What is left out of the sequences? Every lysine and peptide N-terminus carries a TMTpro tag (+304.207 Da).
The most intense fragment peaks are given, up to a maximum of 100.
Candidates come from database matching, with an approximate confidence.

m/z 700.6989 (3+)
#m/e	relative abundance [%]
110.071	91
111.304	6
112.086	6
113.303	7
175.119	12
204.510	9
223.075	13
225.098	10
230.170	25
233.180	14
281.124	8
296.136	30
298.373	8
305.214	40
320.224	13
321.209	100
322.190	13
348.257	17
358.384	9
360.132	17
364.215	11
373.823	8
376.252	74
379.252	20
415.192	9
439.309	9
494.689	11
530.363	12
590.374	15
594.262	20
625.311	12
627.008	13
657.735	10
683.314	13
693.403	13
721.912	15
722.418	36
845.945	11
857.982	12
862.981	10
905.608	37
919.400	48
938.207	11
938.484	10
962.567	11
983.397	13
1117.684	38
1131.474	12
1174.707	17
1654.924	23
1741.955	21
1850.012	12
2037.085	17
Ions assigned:
y2	223.08
y3	360.13
y12	983.40
b1	376.25
b3	905.61
b5	1117.68
b6	1174.71
b9^2+	693.40
b10^2+	721.91
y3-CH4SO	296.14
y7-CH4SO	594.26
y12-CH4SO	919.40
y14-CH4SO	1131.47
a1	348.26
imm. H	110.07
tag ion	305.21
Match: APKPDGPGGGPGGSHM[Oxidation]G
Assignment confidence: 98%
Other contenders: nothing close
Modified residues: oxidation on M16; Formula: C77[13C]14H144N22[15N]4O28S; Monoisotopic mass: 2099.0715 Da; Mass error: +1.6 ppm; Backbone bonds with an ion: 8 of 16; Specificity: one end was not made by the enzyme; Residues whose order the peaks leave open: P2-K3, P4-D5, P7-G9, P11-S14, M16-G17

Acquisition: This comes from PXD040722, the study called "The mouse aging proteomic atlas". Species sampled: Mus musculus. Sample conditions: strain: C57BL/6J; genotype: wild type; mixed in run: ages 6, 15, 24 and 30 months. Proteolytic enzyme: trypsin. What were the spectra measured on? Orbitrap Fusion Lumos.